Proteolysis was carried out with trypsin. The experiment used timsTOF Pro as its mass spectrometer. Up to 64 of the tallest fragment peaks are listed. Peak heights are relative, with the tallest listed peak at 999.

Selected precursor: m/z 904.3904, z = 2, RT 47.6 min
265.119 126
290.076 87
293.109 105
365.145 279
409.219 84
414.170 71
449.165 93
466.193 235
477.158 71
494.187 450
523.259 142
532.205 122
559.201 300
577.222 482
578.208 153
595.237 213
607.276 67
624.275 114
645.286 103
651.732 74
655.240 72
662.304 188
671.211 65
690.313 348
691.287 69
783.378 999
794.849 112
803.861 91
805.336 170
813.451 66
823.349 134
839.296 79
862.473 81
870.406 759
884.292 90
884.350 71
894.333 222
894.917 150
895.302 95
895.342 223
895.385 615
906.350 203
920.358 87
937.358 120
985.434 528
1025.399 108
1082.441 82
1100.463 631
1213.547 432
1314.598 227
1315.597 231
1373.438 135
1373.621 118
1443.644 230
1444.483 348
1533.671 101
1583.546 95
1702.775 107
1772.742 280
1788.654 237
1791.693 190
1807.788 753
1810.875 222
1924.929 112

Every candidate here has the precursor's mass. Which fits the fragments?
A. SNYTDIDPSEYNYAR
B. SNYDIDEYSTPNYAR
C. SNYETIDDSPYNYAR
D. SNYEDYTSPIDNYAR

C

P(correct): 99%
Fragment ions: 365.15 -> b(3) | 409.22 -> y(3) | 466.19 -> a(4) | 477.16 -> b(4)-NH3 | 494.19 -> b(4) | 523.26 -> y(4) | 577.22 -> b(5)-H2O | 578.21 -> b(5)-NH3 | 595.24 -> b(5) | 607.28 -> y(10) 2+ | 690.31 -> b(6)-H2O | 691.29 -> b(6)-NH3 | 783.38 -> y(6) | 794.85 -> y(13)-H2O 2+ | 803.86 -> y(13) 2+ | 805.34 -> b(7)-H2O | 823.35 -> b(7) | 870.41 -> y(7) | 895.39 -> p-H2O 2+ | 920.36 -> b(8)-H2O | 985.43 -> y(8) | 1025.40 -> b(9) | 1082.44 -> y(9)-H2O | 1100.46 -> y(9) | 1213.55 -> y(10) | 1314.60 -> y(11) | 1315.60 -> y(11) M+1 | 1443.64 -> y(12)